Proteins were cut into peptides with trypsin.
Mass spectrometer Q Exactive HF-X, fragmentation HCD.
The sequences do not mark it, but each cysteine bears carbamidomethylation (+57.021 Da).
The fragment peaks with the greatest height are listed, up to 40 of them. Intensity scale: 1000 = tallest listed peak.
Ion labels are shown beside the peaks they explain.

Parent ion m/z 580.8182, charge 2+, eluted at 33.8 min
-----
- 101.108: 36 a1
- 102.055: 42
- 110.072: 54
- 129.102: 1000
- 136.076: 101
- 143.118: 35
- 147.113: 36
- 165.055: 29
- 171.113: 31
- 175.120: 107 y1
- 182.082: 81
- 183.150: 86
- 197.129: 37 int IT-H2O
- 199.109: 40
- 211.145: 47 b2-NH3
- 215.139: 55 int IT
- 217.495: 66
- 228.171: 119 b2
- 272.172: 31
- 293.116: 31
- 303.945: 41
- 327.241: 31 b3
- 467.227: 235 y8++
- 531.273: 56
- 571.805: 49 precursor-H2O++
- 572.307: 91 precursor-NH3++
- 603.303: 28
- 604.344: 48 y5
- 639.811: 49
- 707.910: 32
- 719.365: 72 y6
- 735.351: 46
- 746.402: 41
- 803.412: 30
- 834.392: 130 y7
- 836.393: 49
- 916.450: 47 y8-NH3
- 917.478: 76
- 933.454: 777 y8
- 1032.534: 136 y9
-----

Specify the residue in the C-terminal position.
Arginine (R).

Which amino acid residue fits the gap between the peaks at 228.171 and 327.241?
Taking the difference yields 99.070, in agreement with valine (V), residue mass 99.068.

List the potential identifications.
#1 KVVDDTNITR (99%)

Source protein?
Keratin, type I cytoskeletal 18 (Krt18, P05784), residues 180 to 189.

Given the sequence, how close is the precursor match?
Theoretical m/z = 580.8171, thus error = +1.8 ppm.

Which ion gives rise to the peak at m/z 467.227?
Peak at m/z 467.227, assigned y8++: the last 8 residues (VDDTNITR), charge 2+.